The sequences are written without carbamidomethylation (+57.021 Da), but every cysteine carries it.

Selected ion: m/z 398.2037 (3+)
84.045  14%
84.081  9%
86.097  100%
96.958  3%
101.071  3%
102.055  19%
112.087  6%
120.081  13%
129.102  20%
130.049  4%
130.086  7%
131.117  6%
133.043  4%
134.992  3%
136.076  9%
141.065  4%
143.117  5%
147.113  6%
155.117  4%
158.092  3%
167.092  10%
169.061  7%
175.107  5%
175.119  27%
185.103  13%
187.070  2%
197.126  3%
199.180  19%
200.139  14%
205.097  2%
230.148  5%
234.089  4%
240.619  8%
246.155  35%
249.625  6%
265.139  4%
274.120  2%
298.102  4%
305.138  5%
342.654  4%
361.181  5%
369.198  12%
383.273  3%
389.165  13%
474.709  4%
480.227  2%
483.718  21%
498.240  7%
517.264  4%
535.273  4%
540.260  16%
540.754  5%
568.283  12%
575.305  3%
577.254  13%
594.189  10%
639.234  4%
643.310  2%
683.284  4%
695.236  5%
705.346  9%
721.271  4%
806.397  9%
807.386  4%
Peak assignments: y1 +R (175.119), y2 +A (246.155), y3 +N[Deamidated] (361.181), y5 +SE (577.254), y6 +K (705.346), y7 +T (806.397), y8 2+ +C (483.718), y9 2+ +L (540.260), y1-NH3 (158.092), y8-H2O 2+ (474.709), b3-H2O (369.198), a2 (199.180), int N[Deamidated]A (187.070), int TK (230.148), int LC (274.120), imm. E-H2O (84.045), imm. K-NH3 (84.081), imm. L/I (86.097), imm. E (102.055), imm. R-NH3 (112.087), imm. C(cam) (133.043)
Peptide: ILCTKSEN[Deamidated]AR [0.99]
Theoretical neutral mass: 1191.5918 Da
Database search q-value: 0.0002
Protein match: Keratin, type I cuticular Ha1 (KRT31, Q15323)
Protein's organism: Homo sapiens
Precursor neutral mass: 1191.589 Da
Order not shown by the fragments: S6-E7

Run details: The sample was sourced from Homo sapiens. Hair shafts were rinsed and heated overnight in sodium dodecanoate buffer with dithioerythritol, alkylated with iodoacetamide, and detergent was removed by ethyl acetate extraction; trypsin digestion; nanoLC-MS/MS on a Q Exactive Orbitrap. The enzyme used for digestion was trypsin. The mass spectrometer used was Q Exactive, with HCD as the fragmentation method.